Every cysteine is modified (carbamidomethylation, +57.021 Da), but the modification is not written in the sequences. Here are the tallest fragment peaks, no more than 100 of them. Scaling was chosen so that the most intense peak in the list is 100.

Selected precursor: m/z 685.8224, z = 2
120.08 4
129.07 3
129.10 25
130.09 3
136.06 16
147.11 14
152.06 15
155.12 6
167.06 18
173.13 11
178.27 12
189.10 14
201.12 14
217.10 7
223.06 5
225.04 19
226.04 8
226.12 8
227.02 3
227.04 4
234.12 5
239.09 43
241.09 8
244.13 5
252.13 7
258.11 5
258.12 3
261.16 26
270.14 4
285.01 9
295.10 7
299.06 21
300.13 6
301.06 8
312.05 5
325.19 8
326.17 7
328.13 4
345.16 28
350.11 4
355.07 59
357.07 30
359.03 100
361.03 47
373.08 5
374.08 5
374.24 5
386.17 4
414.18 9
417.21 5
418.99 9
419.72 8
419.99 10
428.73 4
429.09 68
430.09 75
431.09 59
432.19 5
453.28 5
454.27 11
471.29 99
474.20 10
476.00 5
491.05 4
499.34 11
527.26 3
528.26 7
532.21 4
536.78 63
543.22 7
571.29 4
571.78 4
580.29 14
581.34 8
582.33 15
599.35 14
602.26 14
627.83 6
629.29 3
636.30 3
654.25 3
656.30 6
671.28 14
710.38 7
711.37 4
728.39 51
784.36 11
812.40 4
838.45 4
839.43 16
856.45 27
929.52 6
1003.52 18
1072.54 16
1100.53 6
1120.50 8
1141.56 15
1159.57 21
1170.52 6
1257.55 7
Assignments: 147.11 y1 +K; 261.16 y2 +N; 374.24 y3 +L; 471.29 y4 +P; 599.35 y5 +Q; 728.39 y6 +E; 856.45 y7 +Q; 428.73 y7 2+; 1003.52 y8 +F; 1170.52 y9 +S(+79.97); 1257.55 y10 +S; 201.12 b2 +IS; 129.10 y1-H2O; 130.09 y1-NH3; 244.13 y2-NH3; 453.28 y4-H2O; 454.27 y4-NH3; 582.33 y5-NH3; 710.38 y6-H2O; 711.37 y6-NH3; 838.45 y7-H2O; 839.43 y7-NH3; 419.72 y7-H2O 2+; 1072.54 y9-H3PO4; 536.78 y9-H3PO4 2+; 1159.57 y10-H3PO4; 580.29 y10-H3PO4 2+; 270.14 b3-H3PO4; 350.11 b3-H2O; 417.21 b4-H3PO4; 173.13 a2; 325.19 int PLN; 386.17 int QEQ; 120.08 immonium F
Best hit: ISS(+79.97)FQEQPLNK
Confidence in the match: almost certain, 99%
Modified residues: phosphorylation on S3
Explained intensity: 36%
Backbone bonds with an ion: 10 of 10
Measured neutral mass: 1369.630 Da
Stretches of unproven order: none

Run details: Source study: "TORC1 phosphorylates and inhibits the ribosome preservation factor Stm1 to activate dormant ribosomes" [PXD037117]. The study covers Saccharomyces cerevisiae and Homo sapiens. Conditions of this sample: extract: phosphopeptides (Fe(III)-IMAC enrichment). What were the spectra measured on? Orbitrap Fusion Lumos.